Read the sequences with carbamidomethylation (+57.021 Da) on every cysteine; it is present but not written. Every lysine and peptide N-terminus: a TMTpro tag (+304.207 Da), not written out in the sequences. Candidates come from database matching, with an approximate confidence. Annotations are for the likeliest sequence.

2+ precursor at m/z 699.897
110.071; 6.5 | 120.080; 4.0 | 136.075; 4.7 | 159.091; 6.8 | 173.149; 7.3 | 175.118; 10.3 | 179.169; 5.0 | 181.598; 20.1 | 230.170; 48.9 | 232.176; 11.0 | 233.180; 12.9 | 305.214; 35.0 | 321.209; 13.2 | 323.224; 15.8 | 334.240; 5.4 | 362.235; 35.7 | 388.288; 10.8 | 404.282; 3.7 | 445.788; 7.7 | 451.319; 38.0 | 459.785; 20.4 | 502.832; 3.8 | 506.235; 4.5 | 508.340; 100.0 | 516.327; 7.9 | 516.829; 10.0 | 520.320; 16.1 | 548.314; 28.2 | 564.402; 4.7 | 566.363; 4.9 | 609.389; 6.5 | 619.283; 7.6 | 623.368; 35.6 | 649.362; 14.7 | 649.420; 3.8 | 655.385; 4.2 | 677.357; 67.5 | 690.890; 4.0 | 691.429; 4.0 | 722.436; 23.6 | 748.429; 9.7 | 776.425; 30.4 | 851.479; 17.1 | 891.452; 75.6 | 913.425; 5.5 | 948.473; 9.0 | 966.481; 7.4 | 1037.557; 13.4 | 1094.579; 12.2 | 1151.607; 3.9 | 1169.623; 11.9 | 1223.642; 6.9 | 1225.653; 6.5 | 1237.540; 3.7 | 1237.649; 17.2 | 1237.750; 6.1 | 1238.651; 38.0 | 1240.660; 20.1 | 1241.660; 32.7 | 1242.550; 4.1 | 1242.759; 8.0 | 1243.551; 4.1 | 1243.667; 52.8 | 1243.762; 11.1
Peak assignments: y1 451.319, y2 508.340, y3 623.368, y4 722.436, y5 851.479, y6 1037.557, b1 362.235, b2 548.314, b3 677.357, b4 776.425, b5 891.452, b6 948.473, a1 334.240, a2 520.320, a3 649.362, a4 748.429, parent-H2O^2+ 690.890, imm(W) 159.091, intact tag 305.214
Call: GWEVDGK, 0.99
Calculated monoisotopic mass: 1397.7800 Da
Matched intensity: 52%
Neutral mass: 1397.779 Da
Stretches of unproven order: none

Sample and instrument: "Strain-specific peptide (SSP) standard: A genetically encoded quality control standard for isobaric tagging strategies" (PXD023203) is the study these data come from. This sample is of Mus musculus origin. Sample conditions: material: liver; mixed channels: liver from 8 mouse strains (129S1/SvImJ, A/J, C57BL/6J, CAST/EiJ, NOD/ShiLtJ, NZO/HlLtJ, PWK/PhJ, WSB/EiJ). Proteins were proteolysed with trypsin. The measurements used Orbitrap Eclipse as the mass spectrometer and HCD for fragmentation.